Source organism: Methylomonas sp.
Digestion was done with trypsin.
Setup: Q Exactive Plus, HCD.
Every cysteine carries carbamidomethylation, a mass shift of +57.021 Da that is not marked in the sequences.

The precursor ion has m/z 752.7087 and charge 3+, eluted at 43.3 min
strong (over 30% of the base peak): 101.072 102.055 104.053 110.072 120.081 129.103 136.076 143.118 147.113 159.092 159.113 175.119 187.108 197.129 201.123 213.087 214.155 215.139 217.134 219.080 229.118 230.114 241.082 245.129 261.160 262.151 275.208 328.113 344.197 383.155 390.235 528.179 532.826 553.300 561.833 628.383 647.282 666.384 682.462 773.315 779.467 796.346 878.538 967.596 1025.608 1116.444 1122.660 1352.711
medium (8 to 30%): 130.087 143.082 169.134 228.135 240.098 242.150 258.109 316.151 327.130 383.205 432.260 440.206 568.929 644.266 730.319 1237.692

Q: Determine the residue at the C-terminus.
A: Lysine, written K.

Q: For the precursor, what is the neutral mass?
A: From (m/z − 1.00728) × 3 we get 2255.104 Da.

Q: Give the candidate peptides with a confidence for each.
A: QESMSVELDDPFVLLYDKK
Confidence: secure, 99%

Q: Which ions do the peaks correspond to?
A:
101.072  a1
102.055  immonium E
104.053  immonium M
120.081  immonium F
129.103  y1-H2O
130.087  y1-NH3
136.076  immonium Y
147.113  y1
187.108  y3-NH3++
201.123  internal VE-CO
213.087  internal DP
217.134  internal PF-CO
219.080  internal SM
229.118  internal VE
230.114  a2
240.098  b2-H2O
241.082  b2-NH3
245.129  internal PF
258.109  b2
275.208  y2
316.151  internal SVE
327.130  b3-H2O
328.113  b3-NH3
344.197  internal PFV
390.235  y3
553.300  y4
561.833  y9++
644.266  b6-H2O
666.384  y5
773.315  b7-H2O
779.467  y6
878.538  y7
1025.608  y8
1122.660  y9
1237.692  y10
1352.711  y11

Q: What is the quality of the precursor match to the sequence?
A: Computed m/z 752.7083, giving +0.5 ppm error.

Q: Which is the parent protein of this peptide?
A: Chaperonin GroEL (groEL, A0ABY2CK96, Methylomonas methanica), residues 208 to 226; the same sequence is also encoded elsewhere (other genes: 1).